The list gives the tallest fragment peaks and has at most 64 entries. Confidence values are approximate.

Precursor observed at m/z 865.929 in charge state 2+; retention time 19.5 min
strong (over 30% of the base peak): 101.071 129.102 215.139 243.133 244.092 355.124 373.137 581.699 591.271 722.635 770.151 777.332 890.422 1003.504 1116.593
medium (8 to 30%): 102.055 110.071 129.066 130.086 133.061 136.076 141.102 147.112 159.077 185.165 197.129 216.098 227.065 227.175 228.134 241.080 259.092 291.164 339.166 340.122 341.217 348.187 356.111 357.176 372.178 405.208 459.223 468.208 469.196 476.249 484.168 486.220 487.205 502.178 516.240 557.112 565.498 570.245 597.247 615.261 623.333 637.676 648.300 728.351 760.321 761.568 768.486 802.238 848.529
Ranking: {"LEEDQIILE[Carbamidomethyl]DQNSK": "fair", "LEEDQIILED[Carbamidomethyl]QNSK": "speculative"}
Observed mass: 1729.843 Da
Annotated peaks for the first candidate: b2 at 243.13, y8 at 1003.50, y7 at 890.42, a2 at 215.14, internal DQ at 244.09, y6 at 777.33, y1-H2O at 129.10, internal EDQ at 373.14, y5 at 591.27, immonium Q at 101.07, y9 at 1116.59, internal EDQ-H2O at 355.12, y6-NH3 at 760.32, b5 at 615.26, internal DQI at 357.18, b6 at 728.35, b3 at 372.18, immonium E at 102.06, y1 at 147.11, internal EDQI at 486.22, y4 at 476.25, y1-NH3 at 130.09, y3 at 348.19, internal EE at 259.09, b5-H2O at 597.25, y4-NH3 at 459.22, internal II at 227.18, b4 at 487.21, internal EE-H2O at 241.08, internal EEDQ at 502.18, internal DQ-CO at 216.10, b4-H2O at 469.20

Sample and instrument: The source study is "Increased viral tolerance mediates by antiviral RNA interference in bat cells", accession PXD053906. The origin of the sample is Pteropus alecto. The study asks whether bat cells use antiviral RNA interference and how Dicer and pattern-recognition receptors such as RIG-I engage viral double-stranded RNA. Bat kidney cells (PaKi) were infected with Sindbis virus, and dsRNA-bound proteins were pulled down with the J2 anti-dsRNA antibody or control IgG, in triplicate, for proteomic comparison. Recorded for this sample: strain: PaKi (bat kidney cell line); material: cell lysate immunoprecipitate; treatment: Sindbis virus (SINV-GFP) infection; dose: MOI 0.5; time: 24 h post infection; extract: J2 anti-dsRNA antibody pull-down. Proteolysis: trypsin. The instrument was Q Exactive HF, and the fragmentation method was HCD.